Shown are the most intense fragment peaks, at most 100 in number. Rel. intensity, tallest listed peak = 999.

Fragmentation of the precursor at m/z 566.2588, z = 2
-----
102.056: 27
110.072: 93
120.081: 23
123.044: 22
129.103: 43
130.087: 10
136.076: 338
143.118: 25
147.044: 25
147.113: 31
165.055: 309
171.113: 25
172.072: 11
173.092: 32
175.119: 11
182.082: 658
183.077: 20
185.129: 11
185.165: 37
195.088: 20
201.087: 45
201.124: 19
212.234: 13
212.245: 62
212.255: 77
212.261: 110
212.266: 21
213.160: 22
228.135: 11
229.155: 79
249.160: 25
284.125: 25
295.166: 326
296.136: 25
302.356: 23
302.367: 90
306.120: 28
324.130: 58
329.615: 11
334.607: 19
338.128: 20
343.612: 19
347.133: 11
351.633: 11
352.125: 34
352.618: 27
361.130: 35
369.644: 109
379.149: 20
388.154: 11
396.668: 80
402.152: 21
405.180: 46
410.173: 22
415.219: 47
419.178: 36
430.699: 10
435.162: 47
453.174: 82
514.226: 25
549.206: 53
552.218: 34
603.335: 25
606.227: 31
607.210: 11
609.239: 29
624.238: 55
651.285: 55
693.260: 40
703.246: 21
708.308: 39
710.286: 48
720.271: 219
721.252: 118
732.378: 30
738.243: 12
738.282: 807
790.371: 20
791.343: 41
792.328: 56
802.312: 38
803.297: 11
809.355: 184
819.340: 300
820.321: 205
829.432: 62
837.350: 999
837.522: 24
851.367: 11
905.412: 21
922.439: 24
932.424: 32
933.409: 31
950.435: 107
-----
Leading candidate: EGHENGNVLY
Probability: 0.99
Formula: C48H70N14O18
Calculated mass: 1130.4993 Da
Precursor mass error: +3.4 ppm
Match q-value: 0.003
Protein match: Lipid A acyltransferase PagP (pagP, Q5ZZI5)
Species: Legionella pneumophila
Assigned peaks: 102.056 a1, 110.072 imm(H), 136.076 imm(Y), 172.072 internal NG, 182.082 y1, 185.165 internal VL-CO, 195.088 internal GH, 213.160 internal VL, 295.166 y2, 296.136 a3, 306.120 b3-H2O, 324.130 b3, 361.130 b7-NH3^2, 369.644 b7^2, 410.173 b8-H2O^2, 419.178 b8^2, 435.162 b4-H2O, 453.174 b4, 549.206 b5-H2O, 606.227 b6-H2O, 607.210 b6-NH3, 624.238 b6, 710.286 a7, 720.271 b7-H2O, 721.252 b7-NH3, 738.282 b7, 790.371 y7-H2O, 809.355 a8, 819.340 b8-H2O, 820.321 b8-NH3, 837.350 b8, 922.439 a9, 932.424 b9-H2O, 933.409 b9-NH3, 950.435 b9

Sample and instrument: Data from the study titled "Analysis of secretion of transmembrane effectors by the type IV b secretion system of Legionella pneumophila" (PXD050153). Origin (species): Legionella pneumophila. Enzymatic digestion was performed using trypsin. Instrument and fragmentation method: Q Exactive, HCD.